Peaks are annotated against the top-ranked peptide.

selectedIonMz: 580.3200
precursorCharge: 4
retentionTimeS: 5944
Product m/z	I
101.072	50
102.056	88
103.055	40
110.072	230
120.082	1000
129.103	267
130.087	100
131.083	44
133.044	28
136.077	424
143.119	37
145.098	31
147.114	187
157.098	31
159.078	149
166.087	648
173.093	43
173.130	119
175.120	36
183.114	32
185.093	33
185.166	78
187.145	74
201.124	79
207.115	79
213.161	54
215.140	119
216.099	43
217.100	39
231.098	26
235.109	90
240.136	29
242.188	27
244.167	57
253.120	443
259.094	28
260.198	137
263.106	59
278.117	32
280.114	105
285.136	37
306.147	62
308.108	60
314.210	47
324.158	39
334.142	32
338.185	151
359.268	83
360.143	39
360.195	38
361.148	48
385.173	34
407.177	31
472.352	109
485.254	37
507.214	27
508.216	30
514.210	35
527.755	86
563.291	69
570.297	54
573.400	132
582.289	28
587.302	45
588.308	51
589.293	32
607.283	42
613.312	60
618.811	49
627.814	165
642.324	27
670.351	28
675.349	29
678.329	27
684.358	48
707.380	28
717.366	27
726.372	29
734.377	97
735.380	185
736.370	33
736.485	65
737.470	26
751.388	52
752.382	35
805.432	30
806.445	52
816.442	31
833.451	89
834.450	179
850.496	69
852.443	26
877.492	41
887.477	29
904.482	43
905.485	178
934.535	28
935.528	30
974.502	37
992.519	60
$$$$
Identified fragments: 147.114 = y1; 260.198 = y2; 359.268 = y3; 472.352 = y4; 573.400 = y5; 201.124 = b2; 338.185 = b3; 485.254 = b4; 613.312 = b5; 563.291 = b10^2; 627.814 = b11^2; 684.358 = b12^2; 129.103 = y1-H2O; 130.087 = y1-NH3; 242.188 = y2-H2O; 934.535 = y8-NH3; 183.114 = b2-H2O; 618.811 = b11-H2O^2; 675.349 = b12-H2O^2; 726.372 = b13-NH3^2; 173.130 = a2; 314.210 = int TLV; 385.173 = int PSAE; 101.072 = immonium Q; 102.056 = immonium E; 110.072 = immonium H; 120.082 = immonium F; 136.077 = immonium Y
What it could be:
* TVHFQKPSAEEITNYTLVLK 99%
PTMs: none; Chemical formula: C106H168N26O32; Precursor mass error: +8.2 ppm; Backbone bonds with an ion: 12 of 19; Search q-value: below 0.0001; Order not fixed by the main ion series: T1-V2, K6-E10, T13-Y15
Further peaks fit a co-eluting peptide: KVTEEFVASF (2+), giving 166.087 = y1; 253.120 = y2; 324.158 = y3; 570.297 = y5; 734.377 = b6; 833.451 = b7; 904.482 = b8

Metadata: The sample was sourced from Candida albicans. Sample details: material: isolated mitochondria; extract: FASP trypsin digest. Peptides were produced with trypsin as the protease. Spectra were acquired by HCD fragmentation; the instrument was LTQ Orbitrap Elite.